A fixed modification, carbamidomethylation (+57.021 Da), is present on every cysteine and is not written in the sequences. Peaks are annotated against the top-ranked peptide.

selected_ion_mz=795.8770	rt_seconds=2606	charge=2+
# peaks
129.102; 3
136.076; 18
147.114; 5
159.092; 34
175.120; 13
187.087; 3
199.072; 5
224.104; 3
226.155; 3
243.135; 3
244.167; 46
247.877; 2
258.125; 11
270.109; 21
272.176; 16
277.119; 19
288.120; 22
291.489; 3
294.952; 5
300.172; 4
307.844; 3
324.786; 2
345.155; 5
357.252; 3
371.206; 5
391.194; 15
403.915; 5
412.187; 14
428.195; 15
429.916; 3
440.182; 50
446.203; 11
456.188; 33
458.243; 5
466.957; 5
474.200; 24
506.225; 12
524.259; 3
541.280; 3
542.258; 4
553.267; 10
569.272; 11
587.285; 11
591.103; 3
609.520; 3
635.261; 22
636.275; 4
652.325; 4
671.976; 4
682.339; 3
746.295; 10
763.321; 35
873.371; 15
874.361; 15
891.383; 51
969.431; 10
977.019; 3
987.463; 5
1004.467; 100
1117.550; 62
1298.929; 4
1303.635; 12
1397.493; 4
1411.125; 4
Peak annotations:
y1 +R 175.120
y3 +TD 391.194
y4 +D 506.225
y5 +E 635.261
y6 +Q 763.321
y7 +Q 891.383
y8 +L 1004.467
y9 +I 1117.550
y10 +W 1303.635
y10++ 652.325
b3 +ESA 288.120
b4 +W 474.200
b5 +I 587.285
y6-NH3 746.295
y7-H2O 873.371
y7-NH3 874.361
b2-H2O 199.072
b3-H2O 270.109
b4-H2O 456.188
b5-H2O 569.272
a4 446.203
internal AW 258.125
internal WI-CO 272.176
internal WI 300.172
internal SAW 345.155
internal AWI 371.206
internal SAWI 458.243
W immonium 159.092
First choice: ESAWILQQEDTDR
Estimated probability: 99%
PTMs: none
Elemental formula: C67H103N19O26
Calculated mass: 1589.7322 Da
Error: +4.6 ppm
Precursor neutral mass: 1589.739 Da
Stretches of unproven order: E1-A3, T11-D12

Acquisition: The sample was sourced from Homo sapiens. The proteins were cleaved with trypsin. Spectra were acquired by HCD fragmentation.